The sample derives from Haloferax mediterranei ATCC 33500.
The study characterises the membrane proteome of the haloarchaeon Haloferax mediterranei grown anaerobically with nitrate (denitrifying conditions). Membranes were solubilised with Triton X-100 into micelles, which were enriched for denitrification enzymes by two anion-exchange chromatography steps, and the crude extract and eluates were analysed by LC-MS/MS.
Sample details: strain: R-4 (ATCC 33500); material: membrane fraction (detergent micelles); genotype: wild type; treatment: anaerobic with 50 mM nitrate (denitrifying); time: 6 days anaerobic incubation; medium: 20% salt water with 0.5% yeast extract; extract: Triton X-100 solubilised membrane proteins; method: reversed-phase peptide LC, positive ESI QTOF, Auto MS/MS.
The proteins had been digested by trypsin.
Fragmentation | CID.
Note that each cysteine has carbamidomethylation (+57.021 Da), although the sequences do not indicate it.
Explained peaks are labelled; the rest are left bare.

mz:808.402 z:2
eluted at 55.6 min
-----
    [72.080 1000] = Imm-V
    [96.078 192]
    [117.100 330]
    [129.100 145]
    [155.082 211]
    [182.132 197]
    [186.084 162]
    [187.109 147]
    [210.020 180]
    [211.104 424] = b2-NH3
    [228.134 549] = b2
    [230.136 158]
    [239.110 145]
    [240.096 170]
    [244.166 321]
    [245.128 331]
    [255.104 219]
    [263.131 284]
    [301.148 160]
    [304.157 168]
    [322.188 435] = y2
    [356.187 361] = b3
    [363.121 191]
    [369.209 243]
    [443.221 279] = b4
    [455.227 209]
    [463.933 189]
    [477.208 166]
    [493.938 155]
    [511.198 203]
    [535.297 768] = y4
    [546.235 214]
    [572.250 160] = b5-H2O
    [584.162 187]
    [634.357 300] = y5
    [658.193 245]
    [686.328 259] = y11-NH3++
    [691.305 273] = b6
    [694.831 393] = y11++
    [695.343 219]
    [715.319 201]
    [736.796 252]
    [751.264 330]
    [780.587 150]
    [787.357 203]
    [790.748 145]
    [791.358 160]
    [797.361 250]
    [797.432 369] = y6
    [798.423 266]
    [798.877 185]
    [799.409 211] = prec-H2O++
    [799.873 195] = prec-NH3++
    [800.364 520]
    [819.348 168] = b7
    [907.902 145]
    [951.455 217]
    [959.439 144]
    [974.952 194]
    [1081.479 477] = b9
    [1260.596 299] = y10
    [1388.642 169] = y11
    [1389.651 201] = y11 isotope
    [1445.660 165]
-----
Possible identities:
1) VQQSM(ox)TQYVNVFR, 99%
Share of listed intensity explained: 44%
Species: Haloferax mediterranei
Neutral mass: 1614.789 Da